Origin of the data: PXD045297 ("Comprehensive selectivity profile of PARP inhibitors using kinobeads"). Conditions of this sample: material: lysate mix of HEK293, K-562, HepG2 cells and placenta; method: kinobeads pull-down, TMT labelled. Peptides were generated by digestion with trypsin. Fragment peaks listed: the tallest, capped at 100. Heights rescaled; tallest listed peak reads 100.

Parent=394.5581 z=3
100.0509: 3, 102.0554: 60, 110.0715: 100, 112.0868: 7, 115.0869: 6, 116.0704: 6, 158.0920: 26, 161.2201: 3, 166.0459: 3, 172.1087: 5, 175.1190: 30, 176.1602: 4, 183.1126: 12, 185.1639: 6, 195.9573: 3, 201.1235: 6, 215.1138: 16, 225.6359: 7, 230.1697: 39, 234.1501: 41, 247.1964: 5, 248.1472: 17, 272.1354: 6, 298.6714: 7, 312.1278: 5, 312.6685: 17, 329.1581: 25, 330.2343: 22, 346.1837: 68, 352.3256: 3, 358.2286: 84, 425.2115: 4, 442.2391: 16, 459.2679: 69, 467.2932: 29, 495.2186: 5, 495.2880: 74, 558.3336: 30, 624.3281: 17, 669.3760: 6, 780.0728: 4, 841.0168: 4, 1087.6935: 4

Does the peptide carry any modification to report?
Yep: a TMT 6/10/11-plex tag on the N-terminus.

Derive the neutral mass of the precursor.
1180.652 Da, obtained as 3 × (m/z − 1.00728).

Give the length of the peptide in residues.
It contains 9 residues.

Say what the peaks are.
175.1190  y1 +R
346.1837  y4 +GGG
459.2679  y5 +L
558.3336  y6 +V
358.2286  b1 +(+229.16)-Q
495.2880  b2 +H
248.1472  b2²⁺
624.3281  b3 +E
312.6685  b3²⁺
158.0920  y1-NH3
215.1138  y2-NH3
272.1354  y3-NH3
329.1581  y4-NH3
442.2391  y5-NH3
330.2343  a1
467.2932  a2
102.0554  immonium E
110.0715  immonium H
112.0868  immonium R-NH3
230.1697  tag ion

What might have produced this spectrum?
(+229.16)-QHEVLGGGR
Reliability: 99%

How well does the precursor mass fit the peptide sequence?
Compared with the calculated m/z (394.5578), the error amounts to +0.8 ppm.